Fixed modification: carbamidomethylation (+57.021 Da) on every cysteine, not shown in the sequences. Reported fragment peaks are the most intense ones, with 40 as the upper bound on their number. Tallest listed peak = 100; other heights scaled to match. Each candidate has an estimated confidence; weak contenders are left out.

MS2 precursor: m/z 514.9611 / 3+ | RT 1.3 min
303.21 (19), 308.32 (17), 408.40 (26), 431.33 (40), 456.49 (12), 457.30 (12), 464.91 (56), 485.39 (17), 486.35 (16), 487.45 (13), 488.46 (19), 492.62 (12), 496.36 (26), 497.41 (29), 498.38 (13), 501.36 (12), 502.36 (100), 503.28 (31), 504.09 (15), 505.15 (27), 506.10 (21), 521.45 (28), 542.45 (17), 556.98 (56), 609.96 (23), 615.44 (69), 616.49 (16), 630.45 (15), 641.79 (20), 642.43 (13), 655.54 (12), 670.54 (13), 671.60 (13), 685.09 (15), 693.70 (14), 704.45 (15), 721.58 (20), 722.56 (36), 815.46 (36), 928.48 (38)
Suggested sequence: LFAQAVNALLAQQR (0.99)
PTMs: none | Elemental formula: C69H115N21O19 | Calculated monoisotopic mass: 1541.8678 Da | Error: -4.1 ppm | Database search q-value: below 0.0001
Ions assigned: [(303.21, "y2+"), (308.32, "y5++"), (408.40, "b8++"), (431.33, "y3+"), (457.30, "y8++"), (464.91, "b9++"), (502.36, "y4+"), (503.28, "y4+ isotope"), (521.45, "b10++"), (542.45, "y10++"), (556.98, "b11++"), (615.44, "y5+"), (616.49, "y5+ isotope"), (630.45, "b6+"), (641.79, "y12++"), (685.09, "b13++"), (815.46, "b8+"), (928.48, "b9+")]

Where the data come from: The protein sample was treated with trypsin for digestion. Instrument | LTQ Orbitrap Velos. Fragment masses are of low resolution, good to about 0.5 m/z.